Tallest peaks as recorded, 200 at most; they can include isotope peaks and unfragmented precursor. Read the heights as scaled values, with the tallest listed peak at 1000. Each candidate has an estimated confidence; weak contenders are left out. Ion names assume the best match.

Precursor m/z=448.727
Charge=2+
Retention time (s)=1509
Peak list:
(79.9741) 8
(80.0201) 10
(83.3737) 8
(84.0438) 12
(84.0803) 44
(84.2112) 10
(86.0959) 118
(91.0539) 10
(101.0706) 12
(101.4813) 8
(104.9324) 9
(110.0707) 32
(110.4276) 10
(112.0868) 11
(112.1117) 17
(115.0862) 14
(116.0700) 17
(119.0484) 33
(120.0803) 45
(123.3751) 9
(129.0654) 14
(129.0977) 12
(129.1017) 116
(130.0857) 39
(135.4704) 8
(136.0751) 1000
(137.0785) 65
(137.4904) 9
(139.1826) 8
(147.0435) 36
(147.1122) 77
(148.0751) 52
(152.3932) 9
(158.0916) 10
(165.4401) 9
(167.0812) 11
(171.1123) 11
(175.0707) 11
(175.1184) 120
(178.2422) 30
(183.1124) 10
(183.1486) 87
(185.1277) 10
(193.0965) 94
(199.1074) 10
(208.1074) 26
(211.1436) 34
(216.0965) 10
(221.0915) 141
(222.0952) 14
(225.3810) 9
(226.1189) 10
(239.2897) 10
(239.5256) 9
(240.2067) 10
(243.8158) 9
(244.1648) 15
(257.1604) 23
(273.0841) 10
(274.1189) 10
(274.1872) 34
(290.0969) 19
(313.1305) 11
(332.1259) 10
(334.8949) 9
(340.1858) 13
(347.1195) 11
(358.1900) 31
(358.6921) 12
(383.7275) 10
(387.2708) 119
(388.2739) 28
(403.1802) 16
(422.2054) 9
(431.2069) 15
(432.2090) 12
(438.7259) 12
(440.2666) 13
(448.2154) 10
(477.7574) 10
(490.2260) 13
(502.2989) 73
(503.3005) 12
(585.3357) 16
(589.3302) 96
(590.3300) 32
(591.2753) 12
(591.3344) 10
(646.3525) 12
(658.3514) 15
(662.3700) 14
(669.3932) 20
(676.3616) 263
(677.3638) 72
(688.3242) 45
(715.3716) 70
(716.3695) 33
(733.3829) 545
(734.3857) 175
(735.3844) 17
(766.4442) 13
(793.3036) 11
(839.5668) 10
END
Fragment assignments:
ion	m/z
y1+	175.1184
y2+	274.1872
y3+	387.2708
y4+	502.2989
y5+	589.3302
y6+	676.3616
y7+	733.3829
b2+	221.0915
y1-NH3+	158.0916
y2-NH3+	257.1604
y6-H2O+	658.3514
y7-H2O+	715.3716
y7-H2O++	358.1900
a2+	193.0965
int. SS	175.0707
int. SSD	290.0969
int. GSSD	347.1195
int. SSDL	403.1802
immonium L/I	86.0959
immonium R-NH3	112.0868
immonium Y	136.0751
immonium Y iso1	137.0785
b2+ iso1	222.0952
y7-H2O++ iso1	358.6921
y3+ iso1	388.2739
y4+ iso1	503.3005
y5+ iso1	590.3300
y5+ iso2	591.3344
y6+ iso1	677.3638
y7-H2O+ iso1	716.3695
y7+ iso1	734.3857
y7+ iso2	735.3844
Likeliest peptide: YGSSDLVR [99%]
Mods: none
Bond coverage: 7 of 7
Precursor neutral mass: 895.439 Da

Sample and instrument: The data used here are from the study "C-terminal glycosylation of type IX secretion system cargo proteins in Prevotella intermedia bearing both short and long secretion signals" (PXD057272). Source organism: Prevotella intermedia ATCC 25611 = DSM 20706. Experimental condition: strain: ATCC 25611; medium: brain-heart infusion and tryptic soy broth with hemin, vitamin K and cysteine; time: 24 h growth. Peptides were generated by digestion with trypsin. Acquired on Orbitrap Fusion Lumos.